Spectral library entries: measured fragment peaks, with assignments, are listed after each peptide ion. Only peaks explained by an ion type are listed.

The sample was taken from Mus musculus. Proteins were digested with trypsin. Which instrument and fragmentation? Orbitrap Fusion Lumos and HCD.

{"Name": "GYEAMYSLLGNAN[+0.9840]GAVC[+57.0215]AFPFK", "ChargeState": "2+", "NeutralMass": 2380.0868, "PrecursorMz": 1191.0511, "peakList": [[391.23, 100.0, "y(3)"], [1353.63, 75.4, "y(13)"], [1111.52, 48.1, "y(10)"], [996.50, 44.7, "y(9)"], [769.37, 32.8, "y(6)"], [538.30, 29.1, "y(4)"], [1182.56, 23.6, "y(11)"], [1466.69, 20.3, "y(14)"], [552.21, 18.5, "b(5)"], [715.28, 18.4, "b(6)"], [350.13, 18.2, "b(3)"], [421.17, 17.5, "b(4)"], [193.10, 16.3, "a(2)"], [609.34, 16.1, "y(5)"], [221.09, 14.3, "b(2)"], [245.13, 13.4, "int. FP"], [217.13, 12.5, "int. FP-CO"], [294.18, 12.4, "y(2)"], [147.11, 11.3, "y(1)"], [201.09, 9.4, "int. EA"]]}
ID confidence: 0.99

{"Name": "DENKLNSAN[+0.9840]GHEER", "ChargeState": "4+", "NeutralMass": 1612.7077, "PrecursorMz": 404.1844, "peakList": [[742.32, 100.0, "y(6)"], [433.21, 95.4, "y(3)"], [371.66, 87.3, "y(6)^2"], [217.08, 81.9, "a(2)"], [627.29, 79.3, "y(5)"], [304.16, 71.7, "y(2)"], [175.12, 68.0, "y(1)"], [314.15, 67.8, "y(5)^2"], [285.64, 65.5, "y(4)^2"], [450.70, 39.8, "y(8)^2"], [570.27, 28.9, "y(4)"], [407.18, 26.7, "y(7)^2"], [813.36, 23.2, "y(7)"], [245.08, 18.0, "b(2)"], [900.39, 17.9, "y(8)"], [363.15, 17.5, "y(6)-NH3^2"], [499.21, 15.2, "y(9)-NH3^2"]]}
ID confidence: 0.99